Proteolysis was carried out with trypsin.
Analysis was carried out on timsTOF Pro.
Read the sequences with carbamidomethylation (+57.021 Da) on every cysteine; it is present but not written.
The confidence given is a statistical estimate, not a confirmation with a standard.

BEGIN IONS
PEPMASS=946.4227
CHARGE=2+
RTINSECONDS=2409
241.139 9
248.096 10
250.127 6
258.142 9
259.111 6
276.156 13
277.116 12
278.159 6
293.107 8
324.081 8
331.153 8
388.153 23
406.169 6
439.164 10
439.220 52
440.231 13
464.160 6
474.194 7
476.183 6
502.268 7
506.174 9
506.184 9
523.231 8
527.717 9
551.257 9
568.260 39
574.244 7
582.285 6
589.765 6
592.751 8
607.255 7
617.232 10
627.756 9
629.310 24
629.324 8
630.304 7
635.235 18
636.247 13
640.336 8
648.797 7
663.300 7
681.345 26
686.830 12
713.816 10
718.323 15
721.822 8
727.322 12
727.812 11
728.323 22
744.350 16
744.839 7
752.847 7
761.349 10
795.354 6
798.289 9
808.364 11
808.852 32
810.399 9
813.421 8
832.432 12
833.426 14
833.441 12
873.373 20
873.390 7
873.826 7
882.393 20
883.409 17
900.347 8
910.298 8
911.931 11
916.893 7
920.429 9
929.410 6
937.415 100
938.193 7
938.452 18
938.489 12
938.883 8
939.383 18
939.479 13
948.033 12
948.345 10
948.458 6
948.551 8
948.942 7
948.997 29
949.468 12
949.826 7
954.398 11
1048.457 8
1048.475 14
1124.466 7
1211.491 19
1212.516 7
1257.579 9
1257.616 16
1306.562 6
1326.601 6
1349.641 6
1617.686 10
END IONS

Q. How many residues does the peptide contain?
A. 14 residues long.

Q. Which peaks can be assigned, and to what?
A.
* 258.142 = y2-H2O+
* 259.111 = b2-H2O+
* 276.156 = y2+
* 277.116 = b2+
* 388.153 = b3-H2O+
* 406.169 = b3+
* 439.220 = y3+
* 568.260 = y4+
* 617.232 = b5-H2O+
* 629.310 = y9++
* 635.235 = b5+
* 681.345 = y5+
* 686.830 = y10++
* 718.323 = b11-H2O++
* 727.322 = b11++
* 798.289 = b6+
* 808.364 = y12++
* 808.852 = b12++
* 810.399 = y6+
* 873.373 = b13++
* 873.390 = y13-NH3++
* 920.429 = y7-H2O+
* 937.415 = precursor-H2O++
* 938.452 = y7+
* 954.398 = b7+
* 1211.491 = b9+
* 1257.616 = y9+
* 1306.562 = b10-H2O+

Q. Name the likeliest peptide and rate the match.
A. EFENDYRQEIEYEK, probability 0.99

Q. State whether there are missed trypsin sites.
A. 1, namely after R7.